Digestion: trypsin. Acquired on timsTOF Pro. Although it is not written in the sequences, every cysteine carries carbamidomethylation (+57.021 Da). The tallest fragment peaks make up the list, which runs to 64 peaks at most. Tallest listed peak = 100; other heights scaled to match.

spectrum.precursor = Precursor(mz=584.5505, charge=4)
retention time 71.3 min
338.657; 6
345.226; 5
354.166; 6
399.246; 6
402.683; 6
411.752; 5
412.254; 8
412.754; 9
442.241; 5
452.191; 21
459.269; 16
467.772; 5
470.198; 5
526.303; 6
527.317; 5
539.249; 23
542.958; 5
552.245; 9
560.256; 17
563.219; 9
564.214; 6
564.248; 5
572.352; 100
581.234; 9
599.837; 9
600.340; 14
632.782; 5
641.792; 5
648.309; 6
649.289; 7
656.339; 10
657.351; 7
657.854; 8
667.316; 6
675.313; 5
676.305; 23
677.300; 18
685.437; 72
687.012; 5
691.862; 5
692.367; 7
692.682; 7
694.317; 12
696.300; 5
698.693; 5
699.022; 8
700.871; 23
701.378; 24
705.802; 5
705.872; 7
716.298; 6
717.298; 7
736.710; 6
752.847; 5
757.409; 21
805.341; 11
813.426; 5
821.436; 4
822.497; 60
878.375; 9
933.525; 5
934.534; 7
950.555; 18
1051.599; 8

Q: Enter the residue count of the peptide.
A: It has 20 residues.

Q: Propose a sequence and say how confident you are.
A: {"QLEADHQITDFSQHIINIGR": "99%"}

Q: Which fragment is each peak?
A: 572.352 = y5 | 685.437 = y6 | 822.497 = y7 | 701.378 = y12^2 13C | 539.249 = b5-H2O | 676.305 = b6-H2O | 700.871 = y12^2 | 452.191 = int. ADHQ | 757.409 = y13^2 | 950.555 = y8 | 459.269 = y4 | 694.317 = b6 | 692.367 = y12-H2O^2 13C | 402.683 = b7-H2O^2 | 338.657 = b6-H2O^2 | 354.166 = b3-NH3 | 933.525 = y8-NH3 | 691.862 = y12-H2O^2 | 442.241 = y4-NH3 | 345.226 = y3 | 411.752 = y7^2 | 821.436 = y14^2

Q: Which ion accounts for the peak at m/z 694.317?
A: mz=694.317; ion=b6; description=the first 6 residues (QLEADH), charge 1+